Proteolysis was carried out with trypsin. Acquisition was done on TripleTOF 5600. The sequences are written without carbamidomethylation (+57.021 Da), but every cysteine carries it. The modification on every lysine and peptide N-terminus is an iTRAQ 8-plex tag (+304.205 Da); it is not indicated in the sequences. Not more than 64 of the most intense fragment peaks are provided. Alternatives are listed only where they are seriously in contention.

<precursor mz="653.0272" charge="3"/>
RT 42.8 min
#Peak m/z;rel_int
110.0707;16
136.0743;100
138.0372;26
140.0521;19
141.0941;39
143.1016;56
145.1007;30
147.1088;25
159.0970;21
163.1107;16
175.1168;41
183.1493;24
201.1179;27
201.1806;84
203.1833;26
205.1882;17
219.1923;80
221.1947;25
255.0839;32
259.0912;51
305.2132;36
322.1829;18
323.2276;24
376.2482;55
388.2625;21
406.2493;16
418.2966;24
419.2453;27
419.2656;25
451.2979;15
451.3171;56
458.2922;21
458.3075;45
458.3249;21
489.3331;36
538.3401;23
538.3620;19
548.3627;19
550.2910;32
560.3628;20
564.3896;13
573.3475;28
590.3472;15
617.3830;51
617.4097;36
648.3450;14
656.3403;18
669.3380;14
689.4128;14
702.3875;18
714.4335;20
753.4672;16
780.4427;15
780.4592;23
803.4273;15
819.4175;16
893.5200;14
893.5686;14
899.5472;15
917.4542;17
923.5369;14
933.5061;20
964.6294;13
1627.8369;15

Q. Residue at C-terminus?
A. Residue: arginine (R).

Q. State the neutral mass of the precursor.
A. The calculation (m/z − 1.00728) × 3 returns 1956.060 Da.

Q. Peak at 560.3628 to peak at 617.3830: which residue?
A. Spacing 57.0202 -> glycine (G), residue mass 57.0215.

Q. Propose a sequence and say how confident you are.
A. ALAGYLFNTEN[+0.9840]ALVR, probability 0.98

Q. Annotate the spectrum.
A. 136.0743 is immonium Y, 175.1168 is y1, 305.2132 is intact tag, 376.2482 is b1, 458.3075 is y4, 489.3331 is b2, 560.3628 is b3, 617.3830 is b4, 702.3875 is y6, 780.4592 is b5, 803.4273 is y7, 917.4542 is y8